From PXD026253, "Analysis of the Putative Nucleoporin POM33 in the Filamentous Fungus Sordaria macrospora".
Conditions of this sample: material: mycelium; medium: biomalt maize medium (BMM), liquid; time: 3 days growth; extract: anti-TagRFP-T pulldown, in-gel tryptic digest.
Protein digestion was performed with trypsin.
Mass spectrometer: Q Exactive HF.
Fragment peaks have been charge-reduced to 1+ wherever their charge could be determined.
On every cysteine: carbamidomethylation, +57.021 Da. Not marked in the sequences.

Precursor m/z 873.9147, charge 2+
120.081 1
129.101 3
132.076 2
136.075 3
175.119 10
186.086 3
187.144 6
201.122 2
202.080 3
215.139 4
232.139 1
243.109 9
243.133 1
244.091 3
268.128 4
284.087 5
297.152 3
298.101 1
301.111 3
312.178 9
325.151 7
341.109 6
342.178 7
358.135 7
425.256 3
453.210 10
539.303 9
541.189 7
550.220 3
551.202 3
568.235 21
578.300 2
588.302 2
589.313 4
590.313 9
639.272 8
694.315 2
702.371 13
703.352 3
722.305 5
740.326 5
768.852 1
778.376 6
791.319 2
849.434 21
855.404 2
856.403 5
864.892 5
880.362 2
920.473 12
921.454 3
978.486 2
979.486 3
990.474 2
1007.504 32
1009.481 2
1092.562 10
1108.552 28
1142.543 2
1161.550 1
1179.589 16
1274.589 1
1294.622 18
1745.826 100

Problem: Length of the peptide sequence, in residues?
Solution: Residues: 16.

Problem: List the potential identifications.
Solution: [-17.0265]-QVGGQDATSAFYNLHR
Assignment confidence: 99%

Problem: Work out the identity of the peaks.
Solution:
175.119	y1
312.178	y2
425.256	y3
539.303	y4
702.371	y5
849.434	y6
920.473	y7
1007.504	y8
1108.552	y9
1179.589	y10
1294.622	y11
768.852	y14^2+
268.128	b3
325.151	b4
453.210	b5
568.235	b6
639.272	b7
740.326	b8
990.474	y8-17
550.220	b6-18
551.202	b6-17
722.305	b8-18
186.086	int(GQ)
243.109	int(GGQ)
244.091	int(QD)
301.111	int(GQD)
342.178	int(VGGQ)
358.135	int(GGQD)
120.081	F immonium
136.075	Y immonium